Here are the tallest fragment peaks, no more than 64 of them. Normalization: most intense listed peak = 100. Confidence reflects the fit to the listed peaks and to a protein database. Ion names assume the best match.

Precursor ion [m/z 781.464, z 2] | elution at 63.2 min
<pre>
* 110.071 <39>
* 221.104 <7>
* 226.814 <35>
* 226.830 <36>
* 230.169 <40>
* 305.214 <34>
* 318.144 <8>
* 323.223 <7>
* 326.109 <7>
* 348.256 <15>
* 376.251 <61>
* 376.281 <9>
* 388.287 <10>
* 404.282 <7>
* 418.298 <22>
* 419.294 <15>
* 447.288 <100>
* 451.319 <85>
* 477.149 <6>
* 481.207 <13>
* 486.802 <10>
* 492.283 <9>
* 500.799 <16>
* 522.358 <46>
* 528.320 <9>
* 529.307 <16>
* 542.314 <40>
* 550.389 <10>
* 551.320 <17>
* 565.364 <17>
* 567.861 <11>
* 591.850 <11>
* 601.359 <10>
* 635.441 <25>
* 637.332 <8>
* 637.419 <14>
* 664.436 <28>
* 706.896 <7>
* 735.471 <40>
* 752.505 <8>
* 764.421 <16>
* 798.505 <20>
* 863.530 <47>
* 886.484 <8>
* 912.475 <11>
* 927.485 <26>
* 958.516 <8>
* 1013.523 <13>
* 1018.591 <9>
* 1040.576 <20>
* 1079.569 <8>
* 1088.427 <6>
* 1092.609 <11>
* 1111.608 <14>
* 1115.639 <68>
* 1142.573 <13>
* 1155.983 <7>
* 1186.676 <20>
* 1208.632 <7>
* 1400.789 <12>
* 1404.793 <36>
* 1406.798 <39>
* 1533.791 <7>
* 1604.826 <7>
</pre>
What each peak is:
305.21 cleaved tag
318.14 int. PGY
348.26 a1
376.25 b1
419.29 a2
447.29 b2
451.32 y1
481.21 int. PGYY
522.36 y2
601.36 b4
635.44 y3
764.42 b5
798.51 y4
927.49 b6
1018.59 y6
1040.58 b7
1111.61 b8
1115.64 y7
1186.68 y8
Proposed peptide: (tmtpro)-AAPGYYLAK(tmtpro)
Posterior probability: 0.99
Intensity explained: 45%; Cleavages seen: 8 of 8; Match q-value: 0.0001; Residues whose order the peaks leave open: none

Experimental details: The digest was prepared with trypsin. The instrument was Orbitrap Fusion Lumos.